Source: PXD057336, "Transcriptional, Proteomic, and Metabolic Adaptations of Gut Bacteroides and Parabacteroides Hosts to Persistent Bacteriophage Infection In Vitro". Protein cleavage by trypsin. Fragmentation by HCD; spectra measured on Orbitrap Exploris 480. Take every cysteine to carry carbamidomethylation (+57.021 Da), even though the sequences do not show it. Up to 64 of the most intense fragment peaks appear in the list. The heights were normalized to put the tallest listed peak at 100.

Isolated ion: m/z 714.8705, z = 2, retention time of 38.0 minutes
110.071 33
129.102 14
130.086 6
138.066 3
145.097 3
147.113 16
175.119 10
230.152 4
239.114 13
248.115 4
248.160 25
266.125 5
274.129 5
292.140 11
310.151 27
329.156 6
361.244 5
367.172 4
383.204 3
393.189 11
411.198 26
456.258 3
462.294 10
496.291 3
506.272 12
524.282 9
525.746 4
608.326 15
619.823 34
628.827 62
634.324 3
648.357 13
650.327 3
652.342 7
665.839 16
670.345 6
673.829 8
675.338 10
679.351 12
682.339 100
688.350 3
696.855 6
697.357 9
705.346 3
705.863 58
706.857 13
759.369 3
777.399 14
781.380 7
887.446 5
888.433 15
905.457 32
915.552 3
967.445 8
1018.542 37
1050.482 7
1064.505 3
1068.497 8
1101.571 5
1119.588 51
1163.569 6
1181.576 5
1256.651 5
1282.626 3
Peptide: ATHTIQEGETLTK [secure]
Monoisotopic mass: 1427.7256 Da
Precursor mass error: +0.6 ppm
Matched intensity: 73%
Backbone bonds with an ion: 11 of 12
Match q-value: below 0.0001
Neutral mass: 1427.726 Da
Annotation: 110.071 = immonium H, 129.102 = y1-18, 130.086 = y1-17, 145.097 = a2, 147.113 = y1, 230.152 = y2-18, 239.114 = int. TH, 248.160 = y2, 292.140 = b3-18, 310.151 = b3, 361.244 = y3, 383.204 = a4, 393.189 = b4-18, 411.198 = b4, 462.294 = y4, 496.291 = a5, 506.272 = b5-18, 524.282 = b5, 525.746 = b10-18^2, 619.823 = y11-18^2, 628.827 = y11^2, 634.324 = b6-18, 648.357 = y6, 652.342 = b6, 670.345 = y12-18^2, 679.351 = y12^2, 705.863 = precursor-18^2, 777.399 = y7, 781.380 = b7, 887.446 = y8-18, 888.433 = y8-17, 905.457 = y8, 967.445 = b9, 1018.542 = y9, 1050.482 = b10-18, 1068.497 = b10, 1101.571 = y10-18, 1119.588 = y10, 1163.569 = b11-18, 1181.576 = b11, 1256.651 = y11, 1282.626 = b12